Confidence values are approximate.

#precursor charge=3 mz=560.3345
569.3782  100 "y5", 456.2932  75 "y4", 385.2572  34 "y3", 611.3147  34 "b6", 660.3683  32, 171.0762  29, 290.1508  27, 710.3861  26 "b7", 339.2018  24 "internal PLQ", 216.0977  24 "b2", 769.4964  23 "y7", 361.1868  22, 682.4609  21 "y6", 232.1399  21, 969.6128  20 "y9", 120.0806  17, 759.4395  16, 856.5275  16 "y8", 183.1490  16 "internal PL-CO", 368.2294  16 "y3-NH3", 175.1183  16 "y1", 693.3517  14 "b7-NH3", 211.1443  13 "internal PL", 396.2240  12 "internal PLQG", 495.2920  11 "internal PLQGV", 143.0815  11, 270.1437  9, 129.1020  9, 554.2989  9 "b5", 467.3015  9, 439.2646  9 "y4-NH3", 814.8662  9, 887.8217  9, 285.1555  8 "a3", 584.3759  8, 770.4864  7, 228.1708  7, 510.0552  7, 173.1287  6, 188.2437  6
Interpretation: [Carbamidomethyl]-ASPLQGVLSSLLAPLR
Certainty: 70%
Close rivals: n/a
Measured neutral mass: 1677.982 Da

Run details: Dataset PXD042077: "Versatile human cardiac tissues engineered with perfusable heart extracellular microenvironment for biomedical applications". The sample comes from Sus scrofa domesticus. Proteolytic enzyme: trypsin. The mass spectrometer used was Q Exactive HF, with HCD as the fragmentation method.